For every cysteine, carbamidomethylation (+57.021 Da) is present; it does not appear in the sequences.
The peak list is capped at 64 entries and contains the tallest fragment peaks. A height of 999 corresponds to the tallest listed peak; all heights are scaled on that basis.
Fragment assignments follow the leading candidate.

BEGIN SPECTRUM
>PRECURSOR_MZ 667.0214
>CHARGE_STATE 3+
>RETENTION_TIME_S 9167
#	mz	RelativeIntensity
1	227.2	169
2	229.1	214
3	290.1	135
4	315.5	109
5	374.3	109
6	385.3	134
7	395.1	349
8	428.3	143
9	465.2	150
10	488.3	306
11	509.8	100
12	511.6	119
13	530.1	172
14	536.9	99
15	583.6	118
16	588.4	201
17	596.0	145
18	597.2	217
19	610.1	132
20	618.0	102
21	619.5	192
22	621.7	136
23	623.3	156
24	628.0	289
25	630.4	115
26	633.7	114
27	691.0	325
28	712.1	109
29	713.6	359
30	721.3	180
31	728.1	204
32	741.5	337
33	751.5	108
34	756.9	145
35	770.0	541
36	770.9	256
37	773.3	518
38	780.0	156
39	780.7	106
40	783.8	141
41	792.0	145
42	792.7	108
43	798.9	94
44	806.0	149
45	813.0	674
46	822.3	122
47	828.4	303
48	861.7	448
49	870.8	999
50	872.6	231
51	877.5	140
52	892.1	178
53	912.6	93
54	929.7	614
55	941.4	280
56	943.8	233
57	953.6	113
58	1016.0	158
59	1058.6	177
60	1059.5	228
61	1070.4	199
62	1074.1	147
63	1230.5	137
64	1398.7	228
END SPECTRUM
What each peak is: 488.3 is y4, 385.3 is y7^2, 929.7 is y8, 465.2 is y8^2, 1058.6 is y9, 530.1 is y9^2, 428.3 is b4, 713.6 is b7, 828.4 is b8, 941.4 is b9, 1070.4 is b10, 1230.5 is b11, 1398.7 is b13, 813.0 is b15^2, 870.8 is b16^2, 751.5 is y7-H2O, 691.0 is b13-H2O^2, 861.7 is b16-H2O^2
First choice: QSVIGDIDIECPALLDLK (prob. 99%)
Modified residues: only the fixed ones
Formula: C87H147N21O30S
Error: +4.0 ppm
Explained intensity: 41%
Backbone bonds with an ion: 10 of 17
Observed mass: 1998.042 Da

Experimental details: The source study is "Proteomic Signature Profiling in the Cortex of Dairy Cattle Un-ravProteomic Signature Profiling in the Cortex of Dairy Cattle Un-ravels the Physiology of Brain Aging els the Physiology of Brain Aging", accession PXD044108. Organism(s): Bos taurus. Experimental condition: material: brain cortex; health: healthy; treatment: adult (7-12 years). The sample was digested using trypsin. The instrument was LTQ Orbitrap, and the fragmentation method was CID. MS2 resolution: low (0.5 m/z tolerance).